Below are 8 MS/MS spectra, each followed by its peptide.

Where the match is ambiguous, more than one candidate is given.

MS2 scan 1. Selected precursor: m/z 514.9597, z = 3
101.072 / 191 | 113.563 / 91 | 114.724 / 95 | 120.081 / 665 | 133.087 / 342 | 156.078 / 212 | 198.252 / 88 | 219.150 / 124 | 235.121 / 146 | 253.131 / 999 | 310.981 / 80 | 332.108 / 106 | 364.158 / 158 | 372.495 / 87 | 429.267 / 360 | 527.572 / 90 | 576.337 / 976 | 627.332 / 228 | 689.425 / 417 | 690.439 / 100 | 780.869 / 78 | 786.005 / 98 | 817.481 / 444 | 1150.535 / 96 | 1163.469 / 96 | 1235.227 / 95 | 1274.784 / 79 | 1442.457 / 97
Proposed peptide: [TMT6plex]-QAFLQVFVQPH
Confidence in the match: 0.99
Elemental formula: C71[13C]4H112N17[15N]O17 | Cleavages seen: 7 of 10 | Residues the ladder does not order: Q1-A2, F7-Q9
Ion assignments: immonium Q at 101.07, immonium F at 120.08, y1 at 156.08, y2-18 at 235.12, y2 at 253.13, y3-17 at 364.16, b2 at 429.27, b3 at 576.34, y5 at 627.33, b4 at 689.43, b5 at 817.48

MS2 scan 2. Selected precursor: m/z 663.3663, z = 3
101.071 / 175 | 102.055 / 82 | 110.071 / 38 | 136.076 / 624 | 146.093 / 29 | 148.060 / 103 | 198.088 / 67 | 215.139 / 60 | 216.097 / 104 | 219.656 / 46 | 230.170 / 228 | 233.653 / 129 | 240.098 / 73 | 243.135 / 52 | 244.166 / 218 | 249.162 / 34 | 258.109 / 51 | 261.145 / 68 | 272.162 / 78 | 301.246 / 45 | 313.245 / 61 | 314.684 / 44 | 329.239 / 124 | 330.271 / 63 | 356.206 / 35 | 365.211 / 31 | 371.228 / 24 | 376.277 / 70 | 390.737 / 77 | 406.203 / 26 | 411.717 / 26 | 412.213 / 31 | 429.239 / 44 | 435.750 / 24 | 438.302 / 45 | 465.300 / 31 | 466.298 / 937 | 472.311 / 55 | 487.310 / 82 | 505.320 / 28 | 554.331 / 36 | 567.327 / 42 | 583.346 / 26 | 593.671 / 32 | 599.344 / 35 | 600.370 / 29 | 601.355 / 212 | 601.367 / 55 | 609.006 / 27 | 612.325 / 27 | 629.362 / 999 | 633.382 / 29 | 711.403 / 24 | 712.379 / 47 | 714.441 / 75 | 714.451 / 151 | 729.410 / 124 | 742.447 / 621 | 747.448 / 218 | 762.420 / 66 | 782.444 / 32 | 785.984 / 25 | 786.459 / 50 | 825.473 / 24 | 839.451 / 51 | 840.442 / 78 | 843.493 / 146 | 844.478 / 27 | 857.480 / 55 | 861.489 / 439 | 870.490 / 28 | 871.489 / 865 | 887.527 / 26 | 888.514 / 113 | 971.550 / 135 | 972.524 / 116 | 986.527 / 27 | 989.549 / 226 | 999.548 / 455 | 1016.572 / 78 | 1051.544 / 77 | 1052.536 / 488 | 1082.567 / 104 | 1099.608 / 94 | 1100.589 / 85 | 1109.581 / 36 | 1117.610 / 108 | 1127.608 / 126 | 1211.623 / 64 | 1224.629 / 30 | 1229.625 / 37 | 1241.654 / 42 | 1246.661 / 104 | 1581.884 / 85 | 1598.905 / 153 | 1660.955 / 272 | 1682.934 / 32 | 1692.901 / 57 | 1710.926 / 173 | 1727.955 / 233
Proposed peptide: [TMT6plex]-VHYLEQQNK[TMT6plex]EIE
Confidence in the match: 0.99
Elemental formula: C83[13C]8H144N20[15N]2O27 | Cleavages seen: 11 of 11 | Residues the ladder does not order: none
Ion assignments: immonium Q at 101.07, immonium E at 102.06, immonium H at 110.07, immonium Y at 136.08, y1 at 148.06, cleaved tag at 230.17, b2(2+) at 233.65, int. EQ-18 at 240.10, y2-18 at 243.14, int. EQ at 258.11, y2 at 261.15, a1 at 301.25, b1 at 329.24, a2 at 438.30, b2 at 466.30, int. NK[TMT6plex] at 472.31, int. K[TMT6plex]E at 487.31, int. QNK[TMT6plex] at 600.37, int. NK[TMT6plex]E at 601.36, a3 at 601.37, b8-18(2+) at 612.33, b3 at 629.36, int. NK[TMT6plex]EI at 714.44, a4 at 714.45, int. QNK[TMT6plex]E at 729.41, b4 at 742.45, y4 at 747.45, a5 at 843.49, y5 at 861.49, b5 at 871.49, a6 at 971.55, y6-17 at 972.52, y6 at 989.55, b6 at 999.55, a7 at 1099.61, y7-17 at 1100.59, y7 at 1117.61, b7 at 1127.61, b8-17 at 1224.63, y8-17 at 1229.63, b8 at 1241.65, y8 at 1246.66, b9-17 at 1581.88, b9 at 1598.91, b10-17 at 1710.93, b10 at 1727.96

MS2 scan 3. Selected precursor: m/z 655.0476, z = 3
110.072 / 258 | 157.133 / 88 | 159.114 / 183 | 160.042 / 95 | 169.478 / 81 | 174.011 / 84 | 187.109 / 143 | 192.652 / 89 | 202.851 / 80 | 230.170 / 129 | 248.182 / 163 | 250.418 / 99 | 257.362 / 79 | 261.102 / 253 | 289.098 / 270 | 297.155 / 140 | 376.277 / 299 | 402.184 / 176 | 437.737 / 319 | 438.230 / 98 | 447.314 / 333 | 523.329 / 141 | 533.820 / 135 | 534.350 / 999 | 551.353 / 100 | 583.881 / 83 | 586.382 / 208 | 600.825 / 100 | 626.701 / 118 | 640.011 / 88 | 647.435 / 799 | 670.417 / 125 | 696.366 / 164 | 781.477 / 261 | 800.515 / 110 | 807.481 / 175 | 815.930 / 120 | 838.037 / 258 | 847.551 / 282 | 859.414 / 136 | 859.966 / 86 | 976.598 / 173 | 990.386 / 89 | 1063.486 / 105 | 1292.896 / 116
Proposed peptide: NC[Propionamide]IDK[TMT6plex]IETVISAK[TMT6plex]
Confidence in the match: 0.99
Elemental formula: C80[13C]8H153N19[15N]2O26S | Cleavages seen: 9 of 12 | Residues the ladder does not order: N1-C2, D4-K5, T8-V9
Ion assignments: cleaved tag at 230.17, a2 at 261.10, b2 at 289.10, y1 at 376.28, b3 at 402.18, b5(2+) at 437.74, y2 at 447.31, y3 at 534.35, int. IDK[TMT6plex] at 586.38, b8-17(2+) at 600.83, y4 at 647.44, y10(2+) at 781.48, y11(2+) at 838.04, y6 at 847.55, y7 at 976.60

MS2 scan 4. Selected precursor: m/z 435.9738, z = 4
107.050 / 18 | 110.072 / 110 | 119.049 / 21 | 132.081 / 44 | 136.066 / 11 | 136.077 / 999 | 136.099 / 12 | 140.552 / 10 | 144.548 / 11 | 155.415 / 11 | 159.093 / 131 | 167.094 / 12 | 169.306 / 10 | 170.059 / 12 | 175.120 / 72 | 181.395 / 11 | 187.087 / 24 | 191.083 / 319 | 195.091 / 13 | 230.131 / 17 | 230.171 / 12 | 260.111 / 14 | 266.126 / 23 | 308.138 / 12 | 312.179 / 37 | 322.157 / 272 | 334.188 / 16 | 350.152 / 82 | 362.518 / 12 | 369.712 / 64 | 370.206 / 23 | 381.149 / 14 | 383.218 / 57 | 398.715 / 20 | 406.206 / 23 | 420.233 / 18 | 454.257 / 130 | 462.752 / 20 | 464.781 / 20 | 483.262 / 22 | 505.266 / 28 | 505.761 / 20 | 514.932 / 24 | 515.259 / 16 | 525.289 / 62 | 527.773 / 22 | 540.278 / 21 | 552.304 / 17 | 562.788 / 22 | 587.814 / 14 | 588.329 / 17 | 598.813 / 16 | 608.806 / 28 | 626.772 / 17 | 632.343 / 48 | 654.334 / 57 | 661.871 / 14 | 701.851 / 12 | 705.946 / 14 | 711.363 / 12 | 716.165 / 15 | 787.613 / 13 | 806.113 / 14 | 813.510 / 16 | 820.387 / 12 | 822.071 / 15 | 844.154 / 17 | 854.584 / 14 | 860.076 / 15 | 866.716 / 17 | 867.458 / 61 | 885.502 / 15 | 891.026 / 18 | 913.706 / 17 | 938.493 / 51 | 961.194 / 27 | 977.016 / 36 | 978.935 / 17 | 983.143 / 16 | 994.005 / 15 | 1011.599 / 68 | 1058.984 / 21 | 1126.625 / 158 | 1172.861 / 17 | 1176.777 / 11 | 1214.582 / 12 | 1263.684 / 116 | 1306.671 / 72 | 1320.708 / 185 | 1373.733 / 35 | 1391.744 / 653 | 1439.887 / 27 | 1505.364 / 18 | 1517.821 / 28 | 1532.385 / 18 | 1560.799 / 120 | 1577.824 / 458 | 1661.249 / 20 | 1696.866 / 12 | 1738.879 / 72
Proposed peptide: YWAGHDK[TMT6plex]EAAAHR
Confidence in the match: 0.99
Elemental formula: C75[13C]4H114N23[15N]O21 | Cleavages seen: 12 of 12 | Residues the ladder does not order: none
Ion assignments: immonium H at 110.07, immonium Y at 136.08, immonium W at 159.09, int. GH-28 at 167.09, y1 at 175.12, int. GH at 195.09, cleaved tag at 230.17, int. AGH at 266.13, b5(2+) at 308.14, y2 at 312.18, a2 at 322.16, b2 at 350.15, y3 at 383.22, b8(3+) at 406.21, y4 at 454.26, y5 at 525.29, b8(2+) at 608.81, y9(2+) at 632.34, y6 at 654.33, y7 at 1011.60, y8 at 1126.63, y9 at 1263.68, y10 at 1320.71, y11-18 at 1373.73, y11 at 1391.74, y12-17 at 1560.80, y12 at 1577.82

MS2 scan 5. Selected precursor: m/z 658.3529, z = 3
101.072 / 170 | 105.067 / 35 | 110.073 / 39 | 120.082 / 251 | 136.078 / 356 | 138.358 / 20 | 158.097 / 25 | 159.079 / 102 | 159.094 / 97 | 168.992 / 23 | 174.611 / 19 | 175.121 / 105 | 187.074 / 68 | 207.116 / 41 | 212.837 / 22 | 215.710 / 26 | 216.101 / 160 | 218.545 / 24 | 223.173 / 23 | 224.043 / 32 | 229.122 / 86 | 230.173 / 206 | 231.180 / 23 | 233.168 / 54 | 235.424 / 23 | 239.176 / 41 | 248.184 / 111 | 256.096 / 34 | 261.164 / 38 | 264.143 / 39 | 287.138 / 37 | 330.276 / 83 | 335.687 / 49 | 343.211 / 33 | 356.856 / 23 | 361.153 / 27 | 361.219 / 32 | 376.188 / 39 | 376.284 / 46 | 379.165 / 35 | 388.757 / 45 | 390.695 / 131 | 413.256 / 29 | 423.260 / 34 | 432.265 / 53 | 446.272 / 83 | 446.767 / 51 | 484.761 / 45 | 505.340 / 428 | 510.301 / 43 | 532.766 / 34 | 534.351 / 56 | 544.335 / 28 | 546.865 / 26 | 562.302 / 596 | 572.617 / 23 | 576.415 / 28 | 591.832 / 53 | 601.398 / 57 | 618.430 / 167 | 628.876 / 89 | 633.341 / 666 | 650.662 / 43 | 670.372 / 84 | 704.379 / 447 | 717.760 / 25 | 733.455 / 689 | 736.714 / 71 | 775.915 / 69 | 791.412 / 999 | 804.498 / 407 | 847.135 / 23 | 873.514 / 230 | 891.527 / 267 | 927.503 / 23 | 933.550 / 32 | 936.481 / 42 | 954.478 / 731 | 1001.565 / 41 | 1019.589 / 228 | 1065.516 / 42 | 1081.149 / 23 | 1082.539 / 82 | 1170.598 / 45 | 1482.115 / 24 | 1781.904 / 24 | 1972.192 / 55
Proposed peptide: K[TMT6plex]FLDASQYSAAGGSSVR
Confidence in the match: 0.90
Elemental formula: C83[13C]4H138N23[15N]O28 | Cleavages seen: 11 of 16 | Residues the ladder does not order: K1-F2, G12-V16
Ion assignments: immonium Q at 101.07, immonium F at 120.08, immonium Y at 136.08, y1-17 at 158.10, int. AS at 159.08, y1 at 175.12, int. DA at 187.07, int. SQ at 216.10, int. LD at 229.12, cleaved tag at 230.17, int. FL-28 at 233.17, int. FL at 261.16, int. ASQ at 287.14, a1 at 330.28, y3-18 at 343.21, int. SQY-18 at 361.15, int. SQY at 379.17, b6(2+) at 446.27, b2 at 505.34, b7(2+) at 510.30, y11-18(2+) at 532.77, y6 at 562.30, b8(2+) at 591.83, b3-17 at 601.40, b3 at 618.43, y7 at 633.34, y8 at 704.38, b4 at 733.46, y9 at 791.41, b5 at 804.50, b6-18 at 873.51, b6 at 891.53, y10 at 954.48, b7 at 1019.59, y11-17 at 1065.52, y11 at 1082.54, b16-17 at 1781.90

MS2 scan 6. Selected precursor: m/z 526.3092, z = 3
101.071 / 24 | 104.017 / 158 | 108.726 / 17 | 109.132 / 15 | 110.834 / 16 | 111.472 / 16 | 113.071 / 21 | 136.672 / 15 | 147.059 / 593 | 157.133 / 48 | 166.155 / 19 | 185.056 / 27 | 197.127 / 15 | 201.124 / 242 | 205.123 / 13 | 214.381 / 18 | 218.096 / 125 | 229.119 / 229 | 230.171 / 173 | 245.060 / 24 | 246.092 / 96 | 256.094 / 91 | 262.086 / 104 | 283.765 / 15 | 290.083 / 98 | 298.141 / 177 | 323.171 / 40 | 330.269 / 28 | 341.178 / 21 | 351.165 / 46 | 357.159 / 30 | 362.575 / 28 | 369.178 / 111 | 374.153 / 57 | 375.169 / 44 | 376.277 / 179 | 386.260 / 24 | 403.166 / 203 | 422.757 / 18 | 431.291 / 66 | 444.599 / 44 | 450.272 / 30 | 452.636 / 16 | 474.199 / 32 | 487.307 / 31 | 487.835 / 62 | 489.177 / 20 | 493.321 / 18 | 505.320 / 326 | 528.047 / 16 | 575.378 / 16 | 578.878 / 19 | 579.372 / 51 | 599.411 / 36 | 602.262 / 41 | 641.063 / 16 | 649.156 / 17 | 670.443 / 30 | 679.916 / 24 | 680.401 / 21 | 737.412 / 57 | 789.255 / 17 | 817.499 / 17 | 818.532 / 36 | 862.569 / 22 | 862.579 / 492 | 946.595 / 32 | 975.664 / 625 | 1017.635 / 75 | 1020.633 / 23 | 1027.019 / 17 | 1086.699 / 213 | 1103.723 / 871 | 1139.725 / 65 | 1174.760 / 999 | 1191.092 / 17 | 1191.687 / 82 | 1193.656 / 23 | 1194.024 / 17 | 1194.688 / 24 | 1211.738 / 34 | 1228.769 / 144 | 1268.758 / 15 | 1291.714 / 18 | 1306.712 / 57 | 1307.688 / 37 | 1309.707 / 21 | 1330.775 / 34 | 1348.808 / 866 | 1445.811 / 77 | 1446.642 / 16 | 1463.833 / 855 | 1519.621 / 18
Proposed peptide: LDC[Propionamide]AQLK[TMT6plex]EK[TMT6plex]
Confidence in the match: 0.99
Elemental formula: C63[13C]8H123N15[15N]2O20S | Cleavages seen: 8 of 8 | Residues the ladder does not order: none
Ion assignments: immonium Q at 101.07, a2 at 201.12, int. C[Propionamide]A-28 at 218.10, b2 at 229.12, cleaved tag at 230.17, int. C[Propionamide]A at 246.09, int. DC[Propionamide]-28 at 262.09, int. DC[Propionamide] at 290.08, int. C[Propionamide]AQ at 374.15, a3 at 375.17, y1 at 376.28, b3 at 403.17, y7(3+) at 450.27, b4 at 474.20, y2-18 at 487.31, int. DC[Propionamide]AQ at 489.18, y2 at 505.32, y6-18(2+) at 578.88, y6-17(2+) at 579.37, int. QLK[TMT6plex] at 599.41, b5 at 602.26, int. AQLK[TMT6plex] at 670.44, y3 at 862.58, y4 at 975.66, y5-17 at 1086.70, y5 at 1103.72, y6 at 1174.76, y7 at 1348.81, y8-18 at 1445.81, y8 at 1463.83

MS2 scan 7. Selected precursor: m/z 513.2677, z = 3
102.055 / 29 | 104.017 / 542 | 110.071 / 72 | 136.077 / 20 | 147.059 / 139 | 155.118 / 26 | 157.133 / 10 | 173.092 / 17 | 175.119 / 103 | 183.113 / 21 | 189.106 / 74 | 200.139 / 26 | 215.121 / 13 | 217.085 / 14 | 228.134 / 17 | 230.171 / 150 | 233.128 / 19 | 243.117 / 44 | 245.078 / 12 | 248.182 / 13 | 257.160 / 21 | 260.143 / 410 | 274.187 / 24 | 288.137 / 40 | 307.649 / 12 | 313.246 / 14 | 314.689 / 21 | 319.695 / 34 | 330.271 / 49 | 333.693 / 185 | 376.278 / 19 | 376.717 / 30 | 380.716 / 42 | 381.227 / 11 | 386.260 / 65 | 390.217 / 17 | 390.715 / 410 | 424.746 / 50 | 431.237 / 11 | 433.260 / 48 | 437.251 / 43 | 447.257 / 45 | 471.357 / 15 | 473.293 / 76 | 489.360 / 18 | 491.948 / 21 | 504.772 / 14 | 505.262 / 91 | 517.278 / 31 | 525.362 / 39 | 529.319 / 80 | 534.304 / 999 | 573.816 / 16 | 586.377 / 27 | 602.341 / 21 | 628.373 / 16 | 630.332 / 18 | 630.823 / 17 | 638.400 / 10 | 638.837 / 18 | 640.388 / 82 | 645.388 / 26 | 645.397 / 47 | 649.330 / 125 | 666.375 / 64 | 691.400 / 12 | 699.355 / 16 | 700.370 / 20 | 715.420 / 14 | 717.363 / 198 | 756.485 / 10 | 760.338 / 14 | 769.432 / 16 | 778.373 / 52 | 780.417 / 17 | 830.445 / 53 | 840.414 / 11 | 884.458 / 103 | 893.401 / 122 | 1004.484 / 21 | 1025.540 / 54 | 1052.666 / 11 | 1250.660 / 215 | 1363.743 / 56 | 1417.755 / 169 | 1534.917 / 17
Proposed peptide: C[Propionamide]LK[TMT6plex]DEDPYVR
Confidence in the match: 0.99
Elemental formula: C64[13C]4H109N16[15N]O21S | Cleavages seen: 9 of 9 | Residues the ladder does not order: none
Ion assignments: immonium E at 102.06, immonium Y at 136.08, a1 at 147.06, y1 at 175.12, cleaved tag at 230.17, int. DE at 245.08, y2-17 at 257.16, a2 at 260.14, y2 at 274.19, b2 at 288.14, b3-17(2+) at 314.69, b4(2+) at 380.72, y3 at 437.25, int. K[TMT6plex]D at 473.29, y4-17 at 517.28, y4 at 534.30, int. LK[TMT6plex]D at 586.38, b3-17 at 628.37, b3 at 645.40, y5 at 649.33, int. LK[TMT6plex]DE at 715.42, int. K[TMT6plex]DED at 717.36, y6 at 778.37, y7 at 893.40, b6 at 1004.48, y8 at 1250.66, y9 at 1363.74

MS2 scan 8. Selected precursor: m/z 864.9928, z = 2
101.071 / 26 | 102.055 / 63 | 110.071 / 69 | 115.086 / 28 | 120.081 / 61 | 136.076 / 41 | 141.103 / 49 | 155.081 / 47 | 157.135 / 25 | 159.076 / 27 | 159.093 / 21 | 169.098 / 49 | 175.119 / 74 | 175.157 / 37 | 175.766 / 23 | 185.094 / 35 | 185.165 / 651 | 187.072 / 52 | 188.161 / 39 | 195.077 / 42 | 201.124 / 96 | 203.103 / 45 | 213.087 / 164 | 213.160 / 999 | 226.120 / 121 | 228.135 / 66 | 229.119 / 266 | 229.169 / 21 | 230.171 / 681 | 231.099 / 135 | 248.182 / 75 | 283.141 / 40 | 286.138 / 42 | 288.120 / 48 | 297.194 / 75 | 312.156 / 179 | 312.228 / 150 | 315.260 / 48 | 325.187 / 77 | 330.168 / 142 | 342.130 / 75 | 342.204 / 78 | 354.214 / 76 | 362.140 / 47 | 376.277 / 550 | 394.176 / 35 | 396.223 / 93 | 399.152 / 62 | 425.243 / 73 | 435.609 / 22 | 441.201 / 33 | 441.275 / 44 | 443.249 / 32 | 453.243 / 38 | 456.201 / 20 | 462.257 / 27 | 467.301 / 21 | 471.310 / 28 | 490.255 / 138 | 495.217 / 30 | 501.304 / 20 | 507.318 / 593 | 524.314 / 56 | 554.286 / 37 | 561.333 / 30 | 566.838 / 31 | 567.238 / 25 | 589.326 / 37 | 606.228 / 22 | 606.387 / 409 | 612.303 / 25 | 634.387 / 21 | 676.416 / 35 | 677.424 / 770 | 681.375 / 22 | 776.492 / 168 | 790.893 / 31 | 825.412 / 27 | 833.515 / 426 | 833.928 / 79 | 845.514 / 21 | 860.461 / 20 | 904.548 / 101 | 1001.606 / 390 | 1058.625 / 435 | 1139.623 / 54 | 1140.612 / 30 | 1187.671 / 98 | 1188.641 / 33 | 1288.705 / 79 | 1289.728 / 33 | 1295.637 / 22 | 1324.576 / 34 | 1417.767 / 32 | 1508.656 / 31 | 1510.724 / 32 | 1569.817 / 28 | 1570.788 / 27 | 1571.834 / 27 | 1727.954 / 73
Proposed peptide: VLVETEGPAGVAVMK[TMT6plex]
Confidence in the match: 0.99
Elemental formula: C74[13C]4H134N17[15N]O23S | Cleavages seen: 13 of 14 | Residues the ladder does not order: V1-L2
Ion assignments: immonium E at 102.06, int. PA-28 at 141.10, int. GP at 155.08, int. EG-28 at 159.08, int. PA at 169.10, a2 at 185.17, int. EG at 187.07, int. VE-28 at 201.12, int. ET-28 at 203.10, int. ET-18 at 213.09, b2 at 213.16, int. GPA at 226.12, int. AGV at 228.14, int. VE at 229.12, cleaved tag at 230.17, int. ET at 231.10, int. GPAG at 283.14, int. TEG at 288.12, int. VET-18 at 312.16, b3 at 312.23, int. PAGV at 325.19, int. VET at 330.17, int. LVE at 342.20, y1 at 376.28, int. PAGVA at 396.22, b4 at 441.28, int. LVET at 443.25, y8(2+) at 501.30, y2 at 507.32, b5-18 at 524.31, y3 at 606.39, y4 at 677.42, y5 at 776.49, y6 at 833.52, y7 at 904.55, y8 at 1001.61, y9 at 1058.63, y10 at 1187.67, y11 at 1288.71, y12 at 1417.77

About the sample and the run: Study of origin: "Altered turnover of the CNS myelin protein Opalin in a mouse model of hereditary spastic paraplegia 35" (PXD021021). Derived from Mus musculus. The study asks how loss of fatty acid 2-hydroxylase (FA2H), the cause of spastic paraplegia 35, changes the protein make-up of central nervous system myelin. Brain myelin from wild-type and FA2H knockout mice aged 6, 13 and 17 months was compared by TMT-labelled quantitative proteomics. Proteolytic enzyme: trypsin. The data come from LTQ Orbitrap Velos. Note that fragments of known charge are reported as if singly charged.